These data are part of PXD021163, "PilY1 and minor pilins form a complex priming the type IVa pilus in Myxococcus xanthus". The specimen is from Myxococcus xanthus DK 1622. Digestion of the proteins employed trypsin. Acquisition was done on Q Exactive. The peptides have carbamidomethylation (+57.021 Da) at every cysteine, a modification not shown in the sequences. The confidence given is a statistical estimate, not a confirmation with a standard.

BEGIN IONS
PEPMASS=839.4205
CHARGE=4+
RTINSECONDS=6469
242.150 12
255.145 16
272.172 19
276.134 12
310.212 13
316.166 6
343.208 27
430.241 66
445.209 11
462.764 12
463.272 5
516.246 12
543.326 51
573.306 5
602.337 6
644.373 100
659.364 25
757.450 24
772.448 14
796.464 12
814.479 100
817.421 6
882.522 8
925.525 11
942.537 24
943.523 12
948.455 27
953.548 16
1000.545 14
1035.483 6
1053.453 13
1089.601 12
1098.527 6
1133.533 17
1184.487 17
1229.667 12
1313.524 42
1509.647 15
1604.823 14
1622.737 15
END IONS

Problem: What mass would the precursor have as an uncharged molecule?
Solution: Result 3353.653 Da; calc: (m/z − 1.00728) × 4.

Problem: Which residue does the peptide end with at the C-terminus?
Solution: R (arginine).

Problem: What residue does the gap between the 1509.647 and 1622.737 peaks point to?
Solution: The distance between the peaks is 113.090, which fits the residue mass of leucine or isoleucine (L/I), 113.084.

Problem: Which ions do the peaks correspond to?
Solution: 272.172 -> y2 +PR; 343.208 -> y3 +A; 430.241 -> y4 +S; 543.326 -> y5 +L; 644.373 -> y6 +T; 757.450 -> y7 +L; 814.479 -> y8 +G; 942.537 -> y9 +Q; 1089.601 -> y10 +F; 1604.823 -> y15; 1053.453 -> b9; 1184.487 -> b10 +M; 1313.524 -> b11 +E; 1509.647 -> b13 +PV; 1622.737 -> b14 +L; 1133.533 -> b20^2+; 255.145 -> y2-17; 796.464 -> y8-18; 462.764 -> y9-18^2+; 276.134 -> internal-FQ; 310.212 -> internal-PVL; 316.166 -> internal-PFA; 445.209 -> internal-PFAE; 516.246 -> internal-PFAEA

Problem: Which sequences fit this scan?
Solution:
#1 MSYAFHSTQMEPVLKPFAEAFQGLTLSAPR 99%